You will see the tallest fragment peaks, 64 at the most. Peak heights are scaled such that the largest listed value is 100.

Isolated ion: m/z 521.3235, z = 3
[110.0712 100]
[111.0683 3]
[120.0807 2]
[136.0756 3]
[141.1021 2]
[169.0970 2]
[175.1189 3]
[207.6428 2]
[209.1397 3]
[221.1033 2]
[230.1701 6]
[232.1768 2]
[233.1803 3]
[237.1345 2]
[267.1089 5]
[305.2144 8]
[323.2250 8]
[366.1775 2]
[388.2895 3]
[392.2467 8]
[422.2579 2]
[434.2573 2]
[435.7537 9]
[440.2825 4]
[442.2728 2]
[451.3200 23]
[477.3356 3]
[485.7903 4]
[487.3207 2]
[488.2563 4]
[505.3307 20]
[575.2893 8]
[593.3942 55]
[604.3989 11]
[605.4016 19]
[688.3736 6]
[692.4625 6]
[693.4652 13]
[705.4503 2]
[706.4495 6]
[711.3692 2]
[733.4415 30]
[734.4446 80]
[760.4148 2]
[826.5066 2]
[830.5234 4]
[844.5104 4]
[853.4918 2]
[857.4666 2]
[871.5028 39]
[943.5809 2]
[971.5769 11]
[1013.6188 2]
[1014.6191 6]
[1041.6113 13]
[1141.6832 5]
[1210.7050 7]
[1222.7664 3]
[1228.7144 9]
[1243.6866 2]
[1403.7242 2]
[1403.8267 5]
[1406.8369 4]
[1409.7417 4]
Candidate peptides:
1. (tmtpro)-SIVEHVAAK(tmtpro) - firm
Chemical formula: C58[13C]14H122N14[15N]4O19
Calculated mass: 1560.9485 Da
Precursor mass error: +0.1 ppm
Share of listed intensity explained: 47%
Cleavages seen: 7 of 8
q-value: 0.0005
Species: Rattus norvegicus
Measured neutral mass: 1560.949 Da
Peak annotations: 451.3200: y1; 593.3942: y3; 692.4625: y4; 392.2467: b1; 505.3307: b2; 604.3989: b3; 733.4415: b4; 435.7537: b5^2; 487.3207: b2-18; 477.3356: a2; 705.4503: a4; 209.1397: internal-HV-28; 237.1345: internal-HV; 267.1089: internal-EH; 366.1775: internal-VEH; 110.0712: H immonium; 305.2144: whole tag

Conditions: The sample derives from Rattus norvegicus. The protease used was trypsin. Instrument used: Q Exactive HF.